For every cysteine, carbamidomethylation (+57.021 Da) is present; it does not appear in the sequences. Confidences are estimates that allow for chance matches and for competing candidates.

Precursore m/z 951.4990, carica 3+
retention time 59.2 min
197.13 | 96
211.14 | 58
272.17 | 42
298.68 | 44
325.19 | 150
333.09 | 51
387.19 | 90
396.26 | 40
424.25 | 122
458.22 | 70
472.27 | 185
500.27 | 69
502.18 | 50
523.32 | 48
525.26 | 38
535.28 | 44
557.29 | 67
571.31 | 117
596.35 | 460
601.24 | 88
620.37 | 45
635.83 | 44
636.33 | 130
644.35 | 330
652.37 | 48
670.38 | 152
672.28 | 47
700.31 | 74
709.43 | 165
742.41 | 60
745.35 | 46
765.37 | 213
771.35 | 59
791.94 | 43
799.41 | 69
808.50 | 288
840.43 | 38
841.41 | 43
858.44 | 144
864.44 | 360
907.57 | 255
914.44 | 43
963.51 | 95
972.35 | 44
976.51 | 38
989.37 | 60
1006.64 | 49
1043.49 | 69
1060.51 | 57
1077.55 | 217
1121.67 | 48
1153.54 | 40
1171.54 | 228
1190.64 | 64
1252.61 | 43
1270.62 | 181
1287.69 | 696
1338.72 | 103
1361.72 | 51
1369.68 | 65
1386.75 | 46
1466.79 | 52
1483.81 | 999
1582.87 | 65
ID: LSDALAVEDEQVVPVPLNVVETSSSVR (0.99)
Calculated monoisotopic mass: 2851.4815 Da; Precursor mass error: -2.2 ppm; Intensity explained: 68%; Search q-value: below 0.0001; Measured neutral mass: 2851.475 Da; Order not shown by the fragments: L1-A4, S23-R27
Ions assigned:
197.13 | 96 "internal-VP"
211.14 | 58 "internal-PL"
272.17 | 42 "n/a"
298.68 | 44 "n/a"
325.19 | 150 "internal-PLN"
333.09 | 51 "n/a"
387.19 | 90 "b(4)"
396.26 | 40 "n/a"
424.25 | 122 "internal-QVVP"
458.22 | 70 "n/a"
472.27 | 185 "a(5)"
500.27 | 69 "b(5)"
502.18 | 50 "internal-EDEQ"
523.32 | 48 "internal-PLNVV"
525.26 | 38 "n/a"
535.28 | 44 "y(5)"
557.29 | 67 "n/a"
571.31 | 117 "b(6)"
596.35 | 460 "n/a"
601.24 | 88 "n/a"
620.37 | 45 "internal-PVPLNV"
635.83 | 44 "n/a"
636.33 | 130 "y(6)"
644.35 | 330 "y(12)(2+)"
652.37 | 48 "b(7)-18"
670.38 | 152 "b(7)"
672.28 | 47 "n/a"
700.31 | 74 "n/a"
709.43 | 165 "n/a"
742.41 | 60 "y(14)(2+)"
745.35 | 46 "n/a"
765.37 | 213 "y(7)"
771.35 | 59 "n/a"
791.94 | 43 "y(15)(2+)"
799.41 | 69 "b(8)"
808.50 | 288 "n/a"
840.43 | 38 "n/a"
841.41 | 43 "n/a"
858.44 | 144 "n/a"
864.44 | 360 "y(8)"
907.57 | 255 "n/a"
914.44 | 43 "b(9)"
963.51 | 95 "y(9)"
972.35 | 44 "n/a"
976.51 | 38 "n/a"
989.37 | 60 "n/a"
1006.64 | 49 "n/a"
1043.49 | 69 "b(10)"
1060.51 | 57 "n/a"
1077.55 | 217 "y(10)"
1121.67 | 48 "n/a"
1153.54 | 40 "b(11)-18"
1171.54 | 228 "b(11)"
1190.64 | 64 "y(11)"
1252.61 | 43 "b(12)-18"
1270.62 | 181 "b(12)"
1287.69 | 696 "y(12)"
1338.72 | 103 "n/a"
1361.72 | 51 "n/a"
1369.68 | 65 "b(13)"
1386.75 | 46 "y(13)"
1466.79 | 52 "y(14)-17"
1483.81 | 999 "y(14)"
1582.87 | 65 "y(15)"

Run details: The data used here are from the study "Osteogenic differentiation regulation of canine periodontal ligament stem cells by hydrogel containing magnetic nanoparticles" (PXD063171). Sampled organism(s): Canis lupus lupus. Experimental condition: material: periodontal ligament stem cells. The sample was digested using trypsin. Instrument of acquisition: Q Exactive.